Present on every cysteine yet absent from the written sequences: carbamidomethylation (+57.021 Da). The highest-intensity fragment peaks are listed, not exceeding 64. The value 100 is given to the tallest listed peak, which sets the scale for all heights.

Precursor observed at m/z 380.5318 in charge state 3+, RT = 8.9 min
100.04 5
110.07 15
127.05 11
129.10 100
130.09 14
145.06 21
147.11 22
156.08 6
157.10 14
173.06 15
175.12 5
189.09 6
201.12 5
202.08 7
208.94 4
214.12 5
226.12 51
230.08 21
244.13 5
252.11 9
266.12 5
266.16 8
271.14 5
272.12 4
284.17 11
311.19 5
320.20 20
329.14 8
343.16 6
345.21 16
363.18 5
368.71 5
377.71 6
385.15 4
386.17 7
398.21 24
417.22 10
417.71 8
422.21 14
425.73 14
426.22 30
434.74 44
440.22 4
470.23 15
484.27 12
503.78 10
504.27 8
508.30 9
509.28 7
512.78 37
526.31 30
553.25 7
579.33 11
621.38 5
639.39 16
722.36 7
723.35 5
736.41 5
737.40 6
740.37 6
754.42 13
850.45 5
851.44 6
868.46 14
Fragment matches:
147.11  y1
284.17  y2
398.21  y3
526.31  y4
639.39  y5
320.20  y5^2
754.42  y6
377.71  y6^2
868.46  y7
434.74  y7^2
484.27  y8^2
512.78  y9^2
173.06  b2
272.12  b3
386.17  b4
129.10  y1-H2O
130.09  y1-NH3
266.16  y2-H2O
508.30  y4-H2O
509.28  y4-NH3
736.41  y6-H2O
368.71  y6-H2O^2
850.45  y7-H2O
851.44  y7-NH3
425.73  y7-H2O^2
426.22  y7-NH3^2
503.78  y9-H2O^2
504.27  y9-NH3^2
363.18  b7-NH3^2
145.06  a2
244.13  a3
157.10  int(GV)
202.08  int(ND-CO)
214.12  int(VN)
230.08  int(ND)
252.11  int(NH)
271.14  int(GVN)
329.14  int(VND)
343.16  int(NDI)
110.07  imm H
What it could be:
1) N(+0.98)GVNDIKNHK, probability 99%
Mods: deamidation on N1 | Calculated mass: 1138.5731 Da | Mass error: +0.4 ppm | Share of listed intensity explained: 74% | Bond coverage: 9 of 9 | Protein: cAMP-dependent protein kinase catalytic subunit alpha (PRKACA, P17612) | Species: Homo sapiens | Neutral mass: 1138.574 Da | Order taken from the database: none

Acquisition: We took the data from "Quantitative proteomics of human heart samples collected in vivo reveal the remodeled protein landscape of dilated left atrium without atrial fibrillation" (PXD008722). The sample originates from Homo sapiens. Recorded for this sample: material: right atrium biopsy; clinical group: mitral valve regurgitation; fraction: 10. Digestion of the proteins employed trypsin. Spectra were acquired by HCD fragmentation; the instrument was Q Exactive.